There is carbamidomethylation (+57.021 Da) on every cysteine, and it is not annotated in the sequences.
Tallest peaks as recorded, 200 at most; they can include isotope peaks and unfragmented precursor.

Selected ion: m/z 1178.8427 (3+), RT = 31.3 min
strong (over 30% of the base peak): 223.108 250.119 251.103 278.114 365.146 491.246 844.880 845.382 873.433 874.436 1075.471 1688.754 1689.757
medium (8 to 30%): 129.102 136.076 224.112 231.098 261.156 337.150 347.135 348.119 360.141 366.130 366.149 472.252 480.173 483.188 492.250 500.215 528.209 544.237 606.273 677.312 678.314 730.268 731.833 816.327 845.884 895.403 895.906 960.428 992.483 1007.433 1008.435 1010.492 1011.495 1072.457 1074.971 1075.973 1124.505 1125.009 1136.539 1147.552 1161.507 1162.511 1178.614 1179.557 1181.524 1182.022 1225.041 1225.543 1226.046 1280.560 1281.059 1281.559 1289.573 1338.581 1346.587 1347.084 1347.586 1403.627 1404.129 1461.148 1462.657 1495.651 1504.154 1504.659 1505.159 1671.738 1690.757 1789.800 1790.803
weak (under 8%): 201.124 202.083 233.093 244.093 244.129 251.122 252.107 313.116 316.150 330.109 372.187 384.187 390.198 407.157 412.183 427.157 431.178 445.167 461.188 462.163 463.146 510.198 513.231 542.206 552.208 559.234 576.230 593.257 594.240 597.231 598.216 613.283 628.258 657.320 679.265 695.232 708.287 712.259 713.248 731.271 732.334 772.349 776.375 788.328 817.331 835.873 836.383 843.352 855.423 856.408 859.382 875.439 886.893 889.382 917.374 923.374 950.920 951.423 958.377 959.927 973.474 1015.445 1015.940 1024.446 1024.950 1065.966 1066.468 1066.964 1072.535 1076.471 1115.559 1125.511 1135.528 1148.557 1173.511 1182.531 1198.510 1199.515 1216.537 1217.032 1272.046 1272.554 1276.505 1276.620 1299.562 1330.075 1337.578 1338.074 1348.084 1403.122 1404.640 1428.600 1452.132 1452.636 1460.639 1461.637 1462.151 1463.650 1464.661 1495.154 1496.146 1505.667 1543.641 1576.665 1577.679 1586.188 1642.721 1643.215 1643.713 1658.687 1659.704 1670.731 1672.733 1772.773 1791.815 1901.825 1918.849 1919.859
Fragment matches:
261.156 → y2 +NK
390.198 → y3 +E
491.246 → y4 +T
606.273 → y5 +D
677.312 → y6 +A
776.375 → y7 +V
873.433 → y8 +P
1010.492 → y9 +H
1147.552 → y10 +H
1462.657 → y13 +GEE
731.833 → y13^2
1688.754 → y15 +PE
844.880 → y15^2
1789.800 → y16 +T
895.403 → y16^2
1918.849 → y17 +E
959.927 → y17^2
1024.446 → y18^2 +E
1074.971 → y19^2 +T
1124.505 → y20^2 +V
1181.524 → y21^2 +N
1225.041 → y22^2 +S
1346.587 → y24^2 +DQ
1403.122 → y25^2 +L
1460.639 → y26^2 +D
1504.154 → y27^2 +S
1642.721 → y29^2 +NY
251.103 → b2 +SY
365.146 → b3 +N
528.209 → b4 +Y
730.268 → b6 +SD
843.352 → b7 +L
958.377 → b8 +D
129.102 → y1-H2O
244.129 → y2-NH3
372.187 → y3-H2O
855.423 → y8-H2O
856.408 → y8-NH3
992.483 → y9-H2O
1670.731 → y15-H2O
1671.738 → y15-NH3
835.873 → y15-H2O^2
1772.773 → y16-NH3
886.893 → y16-NH3^2
1901.825 → y17-NH3
950.920 → y17-H2O^2
1015.445 → y18-H2O^2
1065.966 → y19-H2O^2
1216.537 → y22-NH3^2
1280.560 → y23-NH3^2
1337.578 → y24-H2O^2
1452.132 → y26-NH3^2
1495.154 → y27-H2O^2
1495.651 → y27-NH3^2
233.093 → b2-H2O
347.135 → b3-H2O
348.119 → b3-NH3
510.198 → b4-H2O
597.231 → b5-H2O
598.216 → b5-NH3
712.259 → b6-H2O
713.248 → b6-NH3
223.108 → a2
337.150 → a3
500.215 → a4
201.124 → int. VT
202.083 → int. SN
231.098 → int. TE
244.093 → int. DQ
250.119 → int. YN-CO
278.114 → int. YN
316.150 → int. SDL
360.141 → int. TEE
366.130 → int. YSD
431.178 → int. SDLD
445.167 → int. DQSN
461.188 → int. TEET
480.173 → int. NYSD
542.206 → int. PEGEE
613.283 → int. PVADTE
679.265 → int. PEGEEH
136.076 → imm(Y)
224.112 → a2 iso1
251.122 → int. YN-CO iso1
252.107 → b2 iso1
366.149 → b3 iso1
492.250 → y4 iso1
678.314 → y6 iso1
731.271 → b6 iso1
732.334 → y13^2 iso1
845.382 → y15^2 iso1
845.884 → y15^2 iso2
874.436 → y8 iso1
875.439 → y8 iso2
895.906 → y16^2 iso1
951.423 → y17-H2O^2 iso1
1011.495 → y9 iso1
1015.940 → y18-H2O^2 iso1
1024.950 → y18^2 iso1
1066.468 → y19-H2O^2 iso1
1066.964 → y19-H2O^2 iso2
1075.471 → y19^2 iso1
1075.973 → y19^2 iso2
1076.471 → y19^2 iso3
1125.009 → y20^2 iso1
1125.511 → y20^2 iso2
1148.557 → y10 iso1
1182.022 → y21^2 iso1
1182.531 → y21^2 iso2
1217.032 → y22-NH3^2 iso1
1225.543 → y22^2 iso1
1226.046 → y22^2 iso2
1281.059 → y23-NH3^2 iso1
1281.559 → y23-NH3^2 iso2
1338.074 → y24-H2O^2 iso1
1338.581 → y24-H2O^2 iso2
1347.084 → y24^2 iso1
1347.586 → y24^2 iso2
1348.084 → y24^2 iso3
1403.627 → y25^2 iso1
1404.129 → y25^2 iso2
1404.640 → y25^2 iso3
1452.636 → y26-NH3^2 iso1
1461.148 → y26^2 iso1
1463.650 → y13 iso1
1464.661 → y13 iso2
1496.146 → y27-NH3^2 iso1
1504.659 → y27^2 iso1
1505.159 → y27^2 iso2
1505.667 → y27^2 iso3
1643.215 → y29^2 iso1
1643.713 → y29^2 iso2
1672.733 → y15-NH3 iso1
1689.757 → y15 iso1
1690.757 → y15 iso2
1790.803 → y16 iso1
1791.815 → y16 iso2
1919.859 → y17 iso1
Interpretation: SYNYSDLDQSNVTEETPEGEEHHPVADTENK (very high)
Elemental formula: C147H216N40O62
Monoisotopic mass: 3533.4979 Da
Protein match: SERPINE1 mRNA-binding protein 1 (SERBP1, Q8NC51)
Species: Homo sapiens
Measured neutral mass: 3533.506 Da
Residues the ladder does not order: S1-Y2, P17-E18, G19-E21, N30-K31

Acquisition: Source organism: Homo sapiens. Fragmentation method: HCD.